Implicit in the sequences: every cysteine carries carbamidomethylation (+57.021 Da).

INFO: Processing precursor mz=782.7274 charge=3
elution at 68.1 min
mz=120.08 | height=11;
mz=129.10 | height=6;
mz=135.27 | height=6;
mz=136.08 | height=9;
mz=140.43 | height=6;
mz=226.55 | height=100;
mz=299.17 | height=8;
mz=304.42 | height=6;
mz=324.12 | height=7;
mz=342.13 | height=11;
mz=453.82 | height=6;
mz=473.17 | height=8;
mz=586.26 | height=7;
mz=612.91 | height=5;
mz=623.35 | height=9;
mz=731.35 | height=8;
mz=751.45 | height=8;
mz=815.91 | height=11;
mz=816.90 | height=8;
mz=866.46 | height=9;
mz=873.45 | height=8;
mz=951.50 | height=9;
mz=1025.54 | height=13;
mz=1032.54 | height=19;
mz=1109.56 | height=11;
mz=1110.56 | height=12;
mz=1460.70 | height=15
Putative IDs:
* QTEMLIAVTSYNEDKTLYAR (confidence 90%)
Modifications: none
Calculated mass: 2345.1573 Da
Explained intensity: 32%
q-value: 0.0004
Identified fragments:
m/z 623.35: y5
m/z 751.45: y6 +K
m/z 866.46: y7 +D
m/z 1109.56: y9 +NE
m/z 1460.70: y12 +TSY
m/z 815.91: y14²⁺ +AV
m/z 342.13: b3-NH3
m/z 473.17: b4-NH3
m/z 586.26: b5-NH3
m/z 136.08: Imm-Y
m/z 1110.56: y9+i

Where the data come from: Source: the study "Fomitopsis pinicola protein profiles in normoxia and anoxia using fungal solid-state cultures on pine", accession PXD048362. Species: Fomitopsis pinicola. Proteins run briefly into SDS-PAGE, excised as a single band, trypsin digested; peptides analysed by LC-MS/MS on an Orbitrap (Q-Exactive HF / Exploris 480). The protein sample was treated with trypsin for digestion. Source instrument: Orbitrap Exploris 480.